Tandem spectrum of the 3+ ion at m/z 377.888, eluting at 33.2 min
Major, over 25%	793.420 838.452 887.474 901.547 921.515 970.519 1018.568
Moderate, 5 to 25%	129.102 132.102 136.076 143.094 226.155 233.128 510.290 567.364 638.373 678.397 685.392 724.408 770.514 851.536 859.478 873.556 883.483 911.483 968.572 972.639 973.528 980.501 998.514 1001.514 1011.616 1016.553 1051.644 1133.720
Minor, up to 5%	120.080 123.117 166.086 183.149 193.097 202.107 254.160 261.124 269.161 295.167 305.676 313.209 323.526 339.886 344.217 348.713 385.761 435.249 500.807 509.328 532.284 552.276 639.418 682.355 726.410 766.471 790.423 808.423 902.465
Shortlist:
1. IPKDNRLYL, probability 99%
Mods: none
Calculated mass: 1130.6448 Da
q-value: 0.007
Protein: Coatomer subunit beta' (COPB2, P35606)
Protein positions: 567-575
Protein's organism: Homo sapiens
Order not shown by the fragments: N5-R6
Explained peaks:
132.102	y1
295.167	y2
678.397	y5
793.420	y6
921.515	y7
1018.568	y8
724.408	b6
183.149	a2
136.076	Y immonium

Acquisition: Biological source: Homo sapiens. Conditions of this sample: strain: C1R.B*07:02; material: B-lymphoblastoid cells; genotype: transfected with HLA-B*07:02; treatment: uninfected; extract: HLA class I peptides immunopurified with W6/32 antibody; fraction: pool 7. No protease digestion was performed before the peptides were measured. The mass spectrometer used for acquisition was Q Exactive.